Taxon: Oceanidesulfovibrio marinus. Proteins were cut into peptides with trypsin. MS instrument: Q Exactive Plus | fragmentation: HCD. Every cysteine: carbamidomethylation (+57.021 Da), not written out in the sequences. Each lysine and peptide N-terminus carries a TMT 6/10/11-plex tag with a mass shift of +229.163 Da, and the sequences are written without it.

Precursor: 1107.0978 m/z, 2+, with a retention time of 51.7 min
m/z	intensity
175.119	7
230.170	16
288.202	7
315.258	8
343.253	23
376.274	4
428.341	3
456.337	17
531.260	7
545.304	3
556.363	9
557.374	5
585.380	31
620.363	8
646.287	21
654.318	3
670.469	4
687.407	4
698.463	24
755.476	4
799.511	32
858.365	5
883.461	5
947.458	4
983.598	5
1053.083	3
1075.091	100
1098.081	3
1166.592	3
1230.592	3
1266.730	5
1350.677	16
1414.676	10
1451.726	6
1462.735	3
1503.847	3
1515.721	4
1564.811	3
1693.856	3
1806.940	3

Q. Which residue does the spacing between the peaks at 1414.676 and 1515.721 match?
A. It works out to 101.045, which fits threonine (T) (residue mass 101.048).

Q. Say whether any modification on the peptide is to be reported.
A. Reportable modification: yes; oxidation on M12.

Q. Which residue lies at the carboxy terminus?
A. Residue: arginine (R).

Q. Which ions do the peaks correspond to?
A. 175.119 y1, 230.170 whole tag, 288.202 y2, 315.258 a1, 343.253 b1, 428.341 a2, 456.337 b2, 545.304 y4, 585.380 b3, 670.469 a4, 698.463 b4, 799.511 b5, 883.461 y8-CH4SO, 947.458 y8, 983.598 b7, 1075.091 parent-CH4SO 2+, 1098.081 parent-H2O 2+, 1166.592 y10-CH4SO, 1230.592 y10, 1266.730 b9, 1350.677 y12-CH4SO, 1414.676 y12, 1451.726 y13-CH4SO, 1503.847 b12-CH4SO, 1515.721 y13, 1564.811 y14-CH4SO, 1693.856 y15-CH4SO, 1806.940 y16-CH4SO

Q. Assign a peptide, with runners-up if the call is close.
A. LIEITPSPWPGM(ox)TQELR, 99%